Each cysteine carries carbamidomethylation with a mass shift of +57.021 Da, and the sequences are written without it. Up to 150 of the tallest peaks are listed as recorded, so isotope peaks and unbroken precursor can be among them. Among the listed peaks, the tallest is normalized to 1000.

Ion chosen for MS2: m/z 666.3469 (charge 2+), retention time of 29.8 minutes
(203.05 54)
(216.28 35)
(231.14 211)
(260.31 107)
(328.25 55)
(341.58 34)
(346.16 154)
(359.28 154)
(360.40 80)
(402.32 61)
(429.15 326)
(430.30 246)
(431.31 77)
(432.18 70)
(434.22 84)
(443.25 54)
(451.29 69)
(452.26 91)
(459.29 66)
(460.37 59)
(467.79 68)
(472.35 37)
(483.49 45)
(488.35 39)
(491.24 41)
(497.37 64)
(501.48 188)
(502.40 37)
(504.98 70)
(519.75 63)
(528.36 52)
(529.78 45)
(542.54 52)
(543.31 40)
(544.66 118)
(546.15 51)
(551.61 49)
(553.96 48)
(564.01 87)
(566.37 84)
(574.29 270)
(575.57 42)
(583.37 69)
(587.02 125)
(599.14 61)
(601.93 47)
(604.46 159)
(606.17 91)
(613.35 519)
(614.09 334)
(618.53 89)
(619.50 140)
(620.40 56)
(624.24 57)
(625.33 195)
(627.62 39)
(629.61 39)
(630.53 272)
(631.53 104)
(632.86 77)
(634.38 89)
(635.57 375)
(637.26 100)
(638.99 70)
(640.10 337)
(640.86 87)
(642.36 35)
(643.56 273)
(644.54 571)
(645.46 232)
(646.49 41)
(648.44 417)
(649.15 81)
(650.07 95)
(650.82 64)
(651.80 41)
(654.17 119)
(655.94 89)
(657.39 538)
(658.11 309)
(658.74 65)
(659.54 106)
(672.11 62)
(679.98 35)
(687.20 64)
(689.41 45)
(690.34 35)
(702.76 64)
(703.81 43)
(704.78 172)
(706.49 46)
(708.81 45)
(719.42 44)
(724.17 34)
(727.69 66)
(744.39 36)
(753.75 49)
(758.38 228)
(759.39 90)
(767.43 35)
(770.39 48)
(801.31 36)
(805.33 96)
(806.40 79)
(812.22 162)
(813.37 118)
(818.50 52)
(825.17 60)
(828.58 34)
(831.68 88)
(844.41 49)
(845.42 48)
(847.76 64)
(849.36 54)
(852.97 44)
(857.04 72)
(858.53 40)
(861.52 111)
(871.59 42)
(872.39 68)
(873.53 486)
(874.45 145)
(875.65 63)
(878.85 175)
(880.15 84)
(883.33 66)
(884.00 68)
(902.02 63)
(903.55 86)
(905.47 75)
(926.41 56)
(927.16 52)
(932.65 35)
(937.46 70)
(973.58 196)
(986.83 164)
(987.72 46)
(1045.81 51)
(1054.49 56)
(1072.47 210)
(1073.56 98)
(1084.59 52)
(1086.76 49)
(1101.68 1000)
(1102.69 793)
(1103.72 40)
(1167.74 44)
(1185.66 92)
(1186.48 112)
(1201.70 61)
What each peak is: [(260.31, "y2 +LK"), (359.28, "y3 +V"), (501.48, "y5 +AA"), (630.53, "y6 +E"), (758.38, "y7 +Q"), (873.53, "y8 +D"), (986.83, "y9 +L"), (1101.68, "y10 +D"), (231.14, "b2 +MV"), (346.16, "b3 +D"), (459.29, "b4 +L"), (574.29, "b5 +D"), (973.58, "b9"), (1072.47, "b10 +V"), (1185.66, "b11 +L"), (328.25, "b3-H2O"), (1054.49, "b10-H2O"), (657.39, "precursor-H2O 2+"), (502.40, "y5 M+1"), (631.53, "y6 M+1"), (759.39, "y7 M+1"), (874.45, "y8 M+1"), (987.72, "y9 M+1"), (1073.56, "b10 M+1"), (1102.69, "y10 M+1")]
Ranking: {"MVDLDQEAAVLK": 0.99}
Modifications: none
Formula: C57H98N14O20S
Calculated monoisotopic mass: 1330.6803 Da
Precursor mass error: -0.8 ppm
Bond coverage: 9 of 11
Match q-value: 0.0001
Organism: Eubacterium limosum

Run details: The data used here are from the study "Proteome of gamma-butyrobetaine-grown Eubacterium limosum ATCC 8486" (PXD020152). Sample species: Eubacterium limosum. Sample conditions: strain: ATCC 8486; genome: CP019962.1; material: cells; treatment: gamma-butyrobetaine as growth substrate; dose: 50 mM; medium: defined anaerobic low salt medium. The protease here was trypsin. These spectra were measured on Orbitrap Fusion. Fragment m/z values are accurate only to about 0.5.